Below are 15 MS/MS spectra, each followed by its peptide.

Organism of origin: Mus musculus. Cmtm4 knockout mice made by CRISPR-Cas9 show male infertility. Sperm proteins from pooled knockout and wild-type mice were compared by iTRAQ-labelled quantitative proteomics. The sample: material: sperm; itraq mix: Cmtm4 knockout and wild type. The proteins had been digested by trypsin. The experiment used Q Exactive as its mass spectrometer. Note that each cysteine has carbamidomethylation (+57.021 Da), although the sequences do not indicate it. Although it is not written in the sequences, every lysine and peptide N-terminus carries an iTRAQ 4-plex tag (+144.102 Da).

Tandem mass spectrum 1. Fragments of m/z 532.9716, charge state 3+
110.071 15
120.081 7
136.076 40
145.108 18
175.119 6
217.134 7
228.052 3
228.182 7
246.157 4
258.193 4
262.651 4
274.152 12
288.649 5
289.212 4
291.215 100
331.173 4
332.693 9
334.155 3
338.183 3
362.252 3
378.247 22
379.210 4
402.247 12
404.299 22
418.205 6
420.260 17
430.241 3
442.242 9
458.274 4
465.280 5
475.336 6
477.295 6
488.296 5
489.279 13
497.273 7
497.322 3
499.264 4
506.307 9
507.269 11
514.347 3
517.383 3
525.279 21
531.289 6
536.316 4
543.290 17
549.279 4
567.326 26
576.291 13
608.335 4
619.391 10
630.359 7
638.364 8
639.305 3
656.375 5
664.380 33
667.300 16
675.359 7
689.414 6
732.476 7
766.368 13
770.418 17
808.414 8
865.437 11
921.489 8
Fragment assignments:
y_1+ 291.22
y_2+ 378.25
y_3+ 506.31
y_4+ 619.39
y_5+ 732.48
b_2+ 379.21
b_3+ 507.27
b_4+ 667.30
b_5+ 766.37
b_6+ 865.44
y_3-H2O+ 488.30
y_3-NH3+ 489.28
a_4+ 639.31
immonium Y 136.08
whole tag 145.11
Suggested sequence: AYQCVVLLQSK
Confidence: 0.99
Other contenders: none
Formula: C66[13C]6H121N17[15N]2O19S; Precursor error: -1.2 ppm; From protein: Arginine--tRNA ligase, cytoplasmic (Rars1, Q9D0I9); Precursor neutral mass: 1595.893 Da

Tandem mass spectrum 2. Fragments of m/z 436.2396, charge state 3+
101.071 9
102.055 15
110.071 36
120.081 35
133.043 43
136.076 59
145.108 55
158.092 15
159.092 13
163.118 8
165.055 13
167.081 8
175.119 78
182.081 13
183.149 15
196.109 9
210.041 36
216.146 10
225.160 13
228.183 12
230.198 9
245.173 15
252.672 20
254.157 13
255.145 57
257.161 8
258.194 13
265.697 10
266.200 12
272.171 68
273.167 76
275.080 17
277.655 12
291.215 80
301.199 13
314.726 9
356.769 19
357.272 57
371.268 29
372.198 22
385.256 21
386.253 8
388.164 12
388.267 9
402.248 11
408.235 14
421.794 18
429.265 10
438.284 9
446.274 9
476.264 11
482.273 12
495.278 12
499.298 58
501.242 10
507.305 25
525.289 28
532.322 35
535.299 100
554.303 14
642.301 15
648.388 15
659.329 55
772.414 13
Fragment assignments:
y_1+ 175.12
y_2+ 272.17
y_3+ 385.26
y_4+ 499.30
y_5+ 659.33
y_6+ 772.41
b_1+ 273.17
b_3+ 535.30
b_4+ 648.39
y_1-NH3+ 158.09
y_2-NH3+ 255.15
y_4-NH3+ 482.27
y_5-NH3+ 642.30
a_1+ 245.17
a_2+ 408.24
a_3+ 507.31
internal CN 275.08
internal LCN 388.16
immonium Q 101.07
immonium C(cam) 133.04
immonium Y 136.08
whole tag 145.11
Suggested sequence: QYVLCNLPR
Confidence: 0.99
Other contenders: none
Formula: C55[13C]3H95N16[15N]O15S; Precursor error: -1.2 ppm; From protein: Leucine-rich repeat-containing protein 51 (Lrrc51, Q9DAK8); Precursor neutral mass: 1305.697 Da

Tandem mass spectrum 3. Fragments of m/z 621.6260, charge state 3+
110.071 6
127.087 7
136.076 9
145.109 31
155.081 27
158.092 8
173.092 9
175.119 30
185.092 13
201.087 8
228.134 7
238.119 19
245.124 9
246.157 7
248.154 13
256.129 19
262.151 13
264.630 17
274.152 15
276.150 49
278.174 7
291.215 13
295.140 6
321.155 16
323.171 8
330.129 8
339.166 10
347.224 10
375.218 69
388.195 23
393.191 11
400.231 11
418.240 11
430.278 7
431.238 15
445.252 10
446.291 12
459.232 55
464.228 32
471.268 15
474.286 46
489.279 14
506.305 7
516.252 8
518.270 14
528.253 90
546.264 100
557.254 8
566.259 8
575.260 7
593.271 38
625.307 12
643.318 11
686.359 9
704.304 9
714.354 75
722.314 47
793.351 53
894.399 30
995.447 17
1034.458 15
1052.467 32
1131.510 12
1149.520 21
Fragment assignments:
y_1+ 175.12
y_2+ 262.15
y_3+ 393.19
y_4+ 464.23
y_5+ 593.27
y_6+ 722.31
y_7+ 793.35
y_8+ 894.40
y_9+ 995.45
y_10+ 1052.47
y_11+ 1149.52
y_11++ 575.26
b_1+ 274.15
b_2+ 388.20
b_3+ 459.23
b_4+ 546.26
b_5+ 643.32
b_6+ 714.35
y_1-NH3+ 158.09
y_2-NH3+ 245.12
y_6-H2O+ 704.30
y_10-H2O+ 1034.46
y_11-H2O+ 1131.51
y_11-H2O++ 566.26
b_4-H2O+ 528.25
b_5-H2O+ 625.31
a_1+ 246.16
a_3+ 431.24
a_4+ 518.27
a_6+ 686.36
internal PG-CO 127.09
internal PG 155.08
internal TA 173.09
internal SP 185.09
internal AE 201.09
internal ASP-H2O 238.12
internal ASP 256.13
internal PAPG 323.17
internal AEE 330.13
internal PGTTAE 557.25
whole tag 145.11
Suggested sequence: ENASPAPGTTAEEAMSR
Confidence: 0.99
Other contenders: none
Formula: C72[13C]3H123N22[15N]O30S; Precursor error: -1.9 ppm; From protein: Large proline-rich protein BAG6 (Bag6, Q9Z1R2); Precursor neutral mass: 1861.856 Da

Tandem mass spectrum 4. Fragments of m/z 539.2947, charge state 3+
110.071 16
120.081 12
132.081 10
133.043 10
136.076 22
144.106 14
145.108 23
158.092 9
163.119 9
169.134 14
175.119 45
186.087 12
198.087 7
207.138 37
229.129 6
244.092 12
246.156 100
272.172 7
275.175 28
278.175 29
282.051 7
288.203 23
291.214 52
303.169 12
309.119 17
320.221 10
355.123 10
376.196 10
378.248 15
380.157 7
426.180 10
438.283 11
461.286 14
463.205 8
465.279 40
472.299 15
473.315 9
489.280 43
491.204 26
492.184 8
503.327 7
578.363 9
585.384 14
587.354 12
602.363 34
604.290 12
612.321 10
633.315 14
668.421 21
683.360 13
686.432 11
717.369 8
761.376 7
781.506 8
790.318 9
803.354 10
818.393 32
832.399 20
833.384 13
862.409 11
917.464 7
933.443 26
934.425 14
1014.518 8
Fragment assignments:
y_1+ 175.12
y_2+ 246.16
y_5+ 633.32
y_6+ 761.38
y_7+ 818.39
y_8+ 917.46
y_9+ 1014.52
b_3+ 376.20
b_4+ 489.28
b_5+ 602.36
y_1-NH3+ 158.09
y_2-NH3+ 229.13
a_4+ 461.29
immonium C(cam) 133.04
whole tag 145.11
Suggested sequence: SSGLLPVGQQVCAR
Confidence: 0.99
Other contenders: none
Formula: C65[13C]3H118N21[15N]O21S; Precursor error: -0.7 ppm; From protein: Transmembrane protein 214 (Tmem214, Q8BM55); Precursor neutral mass: 1614.862 Da

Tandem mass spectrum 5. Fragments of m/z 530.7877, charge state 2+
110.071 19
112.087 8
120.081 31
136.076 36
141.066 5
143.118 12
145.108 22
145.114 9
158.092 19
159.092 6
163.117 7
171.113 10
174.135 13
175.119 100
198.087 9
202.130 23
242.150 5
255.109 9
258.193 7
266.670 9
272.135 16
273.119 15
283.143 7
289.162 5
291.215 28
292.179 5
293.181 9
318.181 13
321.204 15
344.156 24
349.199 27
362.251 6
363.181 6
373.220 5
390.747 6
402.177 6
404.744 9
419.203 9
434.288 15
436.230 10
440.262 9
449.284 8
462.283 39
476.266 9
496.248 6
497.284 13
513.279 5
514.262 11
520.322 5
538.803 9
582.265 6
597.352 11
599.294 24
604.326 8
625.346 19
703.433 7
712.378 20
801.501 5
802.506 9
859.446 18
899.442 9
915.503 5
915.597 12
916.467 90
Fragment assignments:
y_1+ 175.12
y_2+ 289.16
y_3+ 436.23
y_4+ 599.29
y_5+ 712.38
y_6+ 859.45
b_1+ 202.13
b_2+ 349.20
b_3+ 462.28
b_4+ 625.35
y_1-NH3+ 158.09
y_2-NH3+ 272.14
y_3-NH3+ 419.20
y_4-NH3+ 582.27
a_1+ 174.14
a_2+ 321.20
a_3+ 434.29
a_4+ 597.35
immonium R-NH3 112.09
immonium F 120.08
immonium Y 136.08
whole tag 145.11
Suggested sequence: GFLYFNR
Confidence: 0.99
Other contenders: none
Formula: C49[13C]3H73N12[15N]O11; Precursor error: -1.4 ppm; From protein: Cleavage and polyadenylation specificity factor subunit 1 (Cpsf1, Q9EPU4); Precursor neutral mass: 1059.561 Da

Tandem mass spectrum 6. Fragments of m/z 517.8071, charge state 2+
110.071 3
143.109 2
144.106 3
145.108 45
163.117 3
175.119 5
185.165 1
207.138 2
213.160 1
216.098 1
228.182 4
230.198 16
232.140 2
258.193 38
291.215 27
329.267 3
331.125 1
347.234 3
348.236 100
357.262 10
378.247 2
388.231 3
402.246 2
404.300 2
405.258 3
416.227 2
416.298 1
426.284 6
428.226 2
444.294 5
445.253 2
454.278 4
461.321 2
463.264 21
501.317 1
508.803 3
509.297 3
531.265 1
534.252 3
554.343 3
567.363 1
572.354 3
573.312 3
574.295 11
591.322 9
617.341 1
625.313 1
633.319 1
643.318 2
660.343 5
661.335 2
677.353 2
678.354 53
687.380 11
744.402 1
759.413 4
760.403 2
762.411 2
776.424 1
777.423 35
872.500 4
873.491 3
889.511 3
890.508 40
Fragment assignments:
y_1+ 291.22
y_2+ 348.24
y_3+ 463.26
y_4+ 591.32
y_5+ 678.35
y_6+ 777.42
b_1+ 258.19
b_2+ 357.26
b_3+ 444.29
b_4+ 572.35
b_5+ 687.38
b_6+ 744.40
y_3-H2O+ 445.25
y_4-H2O+ 573.31
y_4-NH3+ 574.30
y_5-H2O+ 660.34
y_6-H2O+ 759.41
y_6-NH3+ 760.40
b_3-H2O+ 426.28
b_4-H2O+ 554.34
a_1+ 230.20
a_2+ 329.27
a_3+ 416.30
prec-H2O++ 508.80
prec-NH3++ 509.30
internal SQ 216.10
internal SQD 331.13
whole tag 145.11
Suggested sequence: LVSQDGK
Confidence: 0.99
Other contenders: none
Formula: C39[13C]6H79N11[15N]2O14; Precursor error: -1.4 ppm; From protein: Nucleolin (Ncl, P09405); Precursor neutral mass: 1033.600 Da

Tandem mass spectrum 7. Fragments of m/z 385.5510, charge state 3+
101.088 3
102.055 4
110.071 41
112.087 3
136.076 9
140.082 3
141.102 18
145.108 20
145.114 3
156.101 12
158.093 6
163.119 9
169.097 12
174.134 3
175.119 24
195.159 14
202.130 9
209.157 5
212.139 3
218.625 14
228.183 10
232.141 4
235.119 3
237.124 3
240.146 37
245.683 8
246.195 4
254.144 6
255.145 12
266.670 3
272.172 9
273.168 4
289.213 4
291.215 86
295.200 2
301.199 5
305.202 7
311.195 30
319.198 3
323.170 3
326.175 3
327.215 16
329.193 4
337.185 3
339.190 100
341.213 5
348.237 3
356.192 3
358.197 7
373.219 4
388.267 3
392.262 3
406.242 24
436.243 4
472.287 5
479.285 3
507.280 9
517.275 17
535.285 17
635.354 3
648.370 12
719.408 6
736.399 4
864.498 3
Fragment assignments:
y_1+ 291.22
y_2+ 406.24
y_3+ 535.29
y_4+ 648.37
y_5+ 719.41
b_1+ 202.13
b_2+ 339.19
b_3+ 436.24
b_3++ 218.63
b_4+ 507.28
b_4++ 254.14
y_3-H2O+ 517.28
a_1+ 174.13
a_2+ 311.20
a_4+ 479.29
internal PA-CO 141.10
internal PA 169.10
internal HP 235.12
immonium E 102.06
immonium H 110.07
whole tag 145.11
Suggested sequence: GHPALEDK
Confidence: 0.99
Other contenders: none
Formula: C45[13C]6H83N13[15N]2O15; Precursor error: -2.0 ppm; From protein: Choline dehydrogenase, mitochondrial (Chdh, Q8BJ64); Precursor neutral mass: 1153.631 Da

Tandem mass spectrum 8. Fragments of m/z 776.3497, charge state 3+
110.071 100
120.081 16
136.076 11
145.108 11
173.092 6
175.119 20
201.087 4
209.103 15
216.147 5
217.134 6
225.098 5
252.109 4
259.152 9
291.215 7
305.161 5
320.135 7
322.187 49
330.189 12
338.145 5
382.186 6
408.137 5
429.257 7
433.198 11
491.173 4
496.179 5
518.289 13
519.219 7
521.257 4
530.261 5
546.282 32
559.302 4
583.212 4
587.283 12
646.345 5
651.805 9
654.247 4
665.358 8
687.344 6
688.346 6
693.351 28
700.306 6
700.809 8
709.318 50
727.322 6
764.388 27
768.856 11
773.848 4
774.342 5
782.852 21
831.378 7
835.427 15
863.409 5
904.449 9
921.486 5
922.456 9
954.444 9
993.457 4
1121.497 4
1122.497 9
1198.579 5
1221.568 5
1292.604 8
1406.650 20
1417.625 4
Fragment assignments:
y_4+ 519.22
b_1+ 216.15
b_3+ 433.20
b_4+ 546.28
b_5+ 693.35
b_6+ 764.39
b_7+ 835.43
b_8+ 922.46
b_9++ 530.26
b_10++ 587.28
b_11++ 651.81
b_12+ 1417.63
b_12++ 709.32
b_13++ 782.85
b_14++ 831.38
b_8-H2O+ 904.45
b_9-H2O++ 521.26
b_12-H2O++ 700.31
b_12-NH3++ 700.81
b_13-H2O++ 773.85
b_13-NH3++ 774.34
a_4+ 518.29
a_5+ 665.36
internal AE-CO 173.09
internal AE 201.09
internal HA 209.10
internal SH 225.10
internal HN 252.11
internal HAE-H2O 320.14
internal HAE 338.15
internal PFH 382.19
internal HNED 496.18
immonium H 110.07
immonium F 120.08
immonium Y 136.08
whole tag 145.11
Suggested sequence: ACGLFAASHNEDFPFHAEY
Confidence: 0.99
Other contenders: none
Formula: C103[13C]3H143N26[15N]O31S; Precursor error: +1.6 ppm; From protein: aldose reductase (Akr1b10, Q8BIV6); Precursor neutral mass: 2326.027 Da

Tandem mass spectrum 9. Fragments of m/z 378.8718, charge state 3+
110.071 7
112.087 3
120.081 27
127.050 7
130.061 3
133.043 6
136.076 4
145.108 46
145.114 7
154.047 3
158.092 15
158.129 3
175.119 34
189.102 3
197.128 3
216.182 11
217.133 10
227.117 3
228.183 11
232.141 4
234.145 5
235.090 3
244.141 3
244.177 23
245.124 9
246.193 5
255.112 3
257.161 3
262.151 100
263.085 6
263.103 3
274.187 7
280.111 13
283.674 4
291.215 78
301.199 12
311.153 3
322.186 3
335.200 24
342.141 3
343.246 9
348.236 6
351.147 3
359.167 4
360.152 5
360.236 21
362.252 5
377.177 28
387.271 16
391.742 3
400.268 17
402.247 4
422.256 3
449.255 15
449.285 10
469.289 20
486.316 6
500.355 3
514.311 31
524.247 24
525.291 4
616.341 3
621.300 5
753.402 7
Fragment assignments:
y_1+ 175.12
y_2+ 262.15
y_3+ 377.18
y_4+ 524.25
y_5+ 621.30
y_5++ 311.15
b_1+ 244.18
b_2+ 343.25
b_3+ 400.27
b_4+ 514.31
y_1-NH3+ 158.09
y_2-H2O+ 244.14
y_2-NH3+ 245.12
y_3-H2O+ 359.17
y_3-NH3+ 360.15
a_1+ 216.18
a_4+ 486.32
internal FD 263.10
immonium R-NH3 112.09
immonium F 120.08
whole tag 145.11
Suggested sequence: VVGNPFDSR
Confidence: 0.99
Other contenders: none
Formula: C47[13C]3H79N14[15N]O15; Precursor error: -1.4 ppm; From protein: Aldehyde dehydrogenase, mitochondrial (Aldh2, P47738); Precursor neutral mass: 1133.594 Da

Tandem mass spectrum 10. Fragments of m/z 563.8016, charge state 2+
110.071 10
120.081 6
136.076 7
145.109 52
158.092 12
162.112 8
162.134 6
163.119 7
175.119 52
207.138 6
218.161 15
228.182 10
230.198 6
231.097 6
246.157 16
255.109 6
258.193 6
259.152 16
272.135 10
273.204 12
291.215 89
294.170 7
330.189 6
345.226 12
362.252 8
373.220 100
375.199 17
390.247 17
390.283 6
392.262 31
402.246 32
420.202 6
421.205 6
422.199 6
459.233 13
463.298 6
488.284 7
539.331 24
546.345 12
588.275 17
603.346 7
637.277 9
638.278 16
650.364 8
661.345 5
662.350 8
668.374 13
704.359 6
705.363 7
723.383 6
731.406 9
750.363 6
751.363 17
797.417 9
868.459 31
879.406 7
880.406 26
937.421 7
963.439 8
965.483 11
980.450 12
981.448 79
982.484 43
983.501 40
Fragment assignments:
y_1+ 291.22
y_2+ 392.26
y_3+ 539.33
y_4+ 668.37
y_5+ 797.42
y_6+ 868.46
b_1+ 259.15
b_2+ 330.19
b_3+ 459.23
b_4+ 588.28
y_1-H2O+ 273.20
y_4-H2O+ 650.36
immonium F 120.08
whole tag 145.11
Suggested sequence: NAEEFTK
Confidence: 0.99
Other contenders: none
Formula: C44[13C]6H79N11[15N]2O16; Precursor error: -2.1 ppm; From protein: Ubiquitin-conjugating enzyme E2 L3 (Ube2l3, P68037); Precursor neutral mass: 1125.589 Da

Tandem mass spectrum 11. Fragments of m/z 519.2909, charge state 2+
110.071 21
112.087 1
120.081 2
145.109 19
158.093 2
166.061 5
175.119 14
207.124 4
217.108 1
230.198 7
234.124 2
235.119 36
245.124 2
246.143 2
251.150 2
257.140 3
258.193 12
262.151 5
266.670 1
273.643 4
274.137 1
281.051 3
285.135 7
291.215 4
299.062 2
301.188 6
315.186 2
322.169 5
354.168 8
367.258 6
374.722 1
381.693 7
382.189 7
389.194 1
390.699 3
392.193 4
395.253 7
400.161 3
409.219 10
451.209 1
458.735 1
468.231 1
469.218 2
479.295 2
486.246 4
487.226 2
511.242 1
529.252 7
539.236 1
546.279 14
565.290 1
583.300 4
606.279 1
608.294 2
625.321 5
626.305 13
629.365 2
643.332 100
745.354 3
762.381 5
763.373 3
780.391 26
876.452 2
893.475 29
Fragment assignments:
y_1+ 175.12
y_2+ 262.15
y_3+ 409.22
y_4+ 546.28
y_4++ 273.64
y_5+ 643.33
y_5++ 322.17
y_6+ 780.39
y_6++ 390.70
b_1+ 258.19
b_2+ 395.25
b_4+ 629.37
b_4++ 315.19
y_1-NH3+ 158.09
y_2-NH3+ 245.12
y_3-NH3+ 392.19
y_4-NH3+ 529.25
y_5-H2O+ 625.32
y_5-NH3+ 626.31
y_6-H2O+ 762.38
y_6-H2O++ 381.69
y_6-NH3++ 382.19
a_1+ 230.20
a_2+ 367.26
internal HP-CO 207.12
internal HP 235.12
internal HF-CO 257.14
internal HF 285.14
internal PHFS 469.22
immonium H 110.07
immonium R-NH3 112.09
immonium F 120.08
whole tag 145.11
Suggested sequence: LHPHFSR
Confidence: 0.99
Other contenders: none
Formula: C45[13C]3H72N15[15N]O10; Precursor error: -1.5 ppm; Precursor neutral mass: 1036.567 Da

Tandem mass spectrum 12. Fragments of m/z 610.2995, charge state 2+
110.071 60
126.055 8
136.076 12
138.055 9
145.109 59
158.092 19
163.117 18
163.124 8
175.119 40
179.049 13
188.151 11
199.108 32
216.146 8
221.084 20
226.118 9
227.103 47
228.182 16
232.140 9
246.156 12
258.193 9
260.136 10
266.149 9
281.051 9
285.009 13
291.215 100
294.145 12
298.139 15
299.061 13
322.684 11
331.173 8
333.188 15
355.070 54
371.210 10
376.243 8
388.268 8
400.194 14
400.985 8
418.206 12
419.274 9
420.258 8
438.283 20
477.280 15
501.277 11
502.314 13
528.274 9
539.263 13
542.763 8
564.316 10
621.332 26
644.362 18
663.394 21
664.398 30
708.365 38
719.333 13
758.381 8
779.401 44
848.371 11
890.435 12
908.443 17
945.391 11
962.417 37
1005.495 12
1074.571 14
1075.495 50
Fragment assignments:
y_1+ 175.12
y_2+ 232.14
y_3+ 333.19
y_6+ 719.33
y_7+ 848.37
y_8+ 962.42
b_1+ 258.19
b_3+ 501.28
b_5+ 758.38
y_1-NH3+ 158.09
y_8-NH3+ 945.39
whole tag 145.11
Suggested sequence: LNEQEETGR
Confidence: 0.90
Other contenders: none
Formula: C46[13C]3H82N15[15N]O20; Precursor error: -9.7 ppm; From protein: Cilia- and flagella-associated protein 57 (Cfap57, Q9D180); Precursor neutral mass: 1218.584 Da

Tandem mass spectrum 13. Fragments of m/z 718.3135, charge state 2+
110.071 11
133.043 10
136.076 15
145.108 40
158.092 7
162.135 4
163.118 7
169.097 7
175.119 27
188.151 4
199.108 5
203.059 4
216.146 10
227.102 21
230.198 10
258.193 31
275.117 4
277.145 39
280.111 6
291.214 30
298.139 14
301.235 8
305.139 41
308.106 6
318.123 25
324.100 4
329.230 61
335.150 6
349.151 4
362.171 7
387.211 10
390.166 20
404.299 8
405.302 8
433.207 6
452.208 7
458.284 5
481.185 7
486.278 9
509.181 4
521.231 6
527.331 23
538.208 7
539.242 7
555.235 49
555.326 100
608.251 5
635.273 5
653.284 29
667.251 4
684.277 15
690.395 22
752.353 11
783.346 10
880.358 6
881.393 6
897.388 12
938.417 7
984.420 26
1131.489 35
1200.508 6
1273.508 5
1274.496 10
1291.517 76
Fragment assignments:
y_1+ 175.12
y_2+ 335.15
y_4+ 555.24
y_5+ 684.28
y_6+ 783.35
y_7+ 897.39
y_8+ 984.42
y_9+ 1131.49
b_1+ 305.14
b_2+ 452.21
b_3+ 539.24
b_4+ 653.28
b_5+ 752.35
b_6+ 881.39
b_7+ 938.42
y_1-NH3+ 158.09
y_2-NH3+ 318.12
y_3-NH3+ 481.19
y_4-NH3+ 538.21
y_5-NH3+ 667.25
y_7-NH3+ 880.36
b_3-H2O+ 521.23
b_4-H2O+ 635.27
a_1+ 277.15
internal FSN 349.15
immonium C(cam) 133.04
immonium Y 136.08
whole tag 145.11
Suggested sequence: CFSNVEGYCR
Confidence: 0.99
Other contenders: none
Formula: C57[13C]3H90N17[15N]O19S2; Precursor error: -1.2 ppm; From protein: Beta-defensin 20 (Defb20, Q30KP3); Precursor neutral mass: 1434.612 Da

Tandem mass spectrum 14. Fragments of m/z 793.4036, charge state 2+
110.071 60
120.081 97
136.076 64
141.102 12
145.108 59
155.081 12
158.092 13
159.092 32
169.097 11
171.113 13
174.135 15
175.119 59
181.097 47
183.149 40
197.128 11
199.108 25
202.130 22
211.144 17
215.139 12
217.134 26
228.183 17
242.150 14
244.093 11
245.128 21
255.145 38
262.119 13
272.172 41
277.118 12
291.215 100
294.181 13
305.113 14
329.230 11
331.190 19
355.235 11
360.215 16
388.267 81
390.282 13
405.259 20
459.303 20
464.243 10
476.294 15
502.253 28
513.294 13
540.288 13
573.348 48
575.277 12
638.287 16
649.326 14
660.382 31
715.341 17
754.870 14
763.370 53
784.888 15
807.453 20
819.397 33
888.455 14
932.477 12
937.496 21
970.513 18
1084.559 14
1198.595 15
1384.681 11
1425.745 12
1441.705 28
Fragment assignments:
y_1+ 175.12
y_2+ 272.17
y_5+ 660.38
y_7+ 937.50
y_8+ 1084.56
y_9+ 1198.60
y_10+ 1384.68
b_1+ 202.13
b_3+ 502.25
b_4+ 649.33
b_5+ 763.37
y_1-NH3+ 158.09
y_2-NH3+ 255.15
a_1+ 174.14
a_2+ 360.22
prec-NH3++ 784.89
immonium F 120.08
immonium Y 136.08
immonium W 159.09
whole tag 145.11
Suggested sequence: GWNFNYLQFPR
Confidence: 0.99
Other contenders: none
Formula: C74[13C]3H104N19[15N]O17; Precursor error: -2.1 ppm; From protein: Sphingosine-1-phosphate lyase 1 (Sgpl1, Q8R0X7); Precursor neutral mass: 1584.793 Da

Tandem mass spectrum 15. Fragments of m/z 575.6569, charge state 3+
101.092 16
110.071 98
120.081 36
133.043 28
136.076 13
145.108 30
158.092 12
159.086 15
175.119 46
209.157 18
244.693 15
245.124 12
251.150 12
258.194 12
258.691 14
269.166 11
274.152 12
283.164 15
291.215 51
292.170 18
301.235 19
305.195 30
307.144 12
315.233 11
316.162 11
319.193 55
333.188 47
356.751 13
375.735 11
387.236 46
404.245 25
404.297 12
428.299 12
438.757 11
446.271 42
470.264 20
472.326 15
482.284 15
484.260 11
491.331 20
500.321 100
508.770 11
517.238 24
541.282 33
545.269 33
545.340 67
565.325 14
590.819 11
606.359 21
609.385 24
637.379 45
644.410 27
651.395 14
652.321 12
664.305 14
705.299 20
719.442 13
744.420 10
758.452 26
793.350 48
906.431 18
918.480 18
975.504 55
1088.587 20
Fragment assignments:
y_1+ 175.12
y_3+ 333.19
y_4+ 446.27
y_5+ 545.34
y_6+ 644.41
y_7+ 758.45
y_8+ 918.48
y_9+ 975.50
y_10+ 1088.59
b_1+ 274.15
b_2+ 387.24
b_3+ 500.32
b_4+ 637.38
b_4++ 319.19
b_5++ 375.74
b_6++ 404.25
b_7++ 484.26
b_8++ 541.28
b_9++ 590.82
y_1-NH3+ 158.09
y_2-NH3+ 245.12
y_3-NH3+ 316.16
a_3+ 472.33
a_4+ 609.39
internal LH 251.15
immonium H 110.07
immonium C(cam) 133.04
whole tag 145.11
Suggested sequence: ELLHLGCNVVIASR
Confidence: 0.99
Other contenders: none
Formula: C72[13C]3H129N22[15N]O21S; Precursor error: -2.1 ppm; From protein: Peroxisomal trans-2-enoyl-CoA reductase (Pecr, Q99MZ7); Precursor neutral mass: 1723.949 Da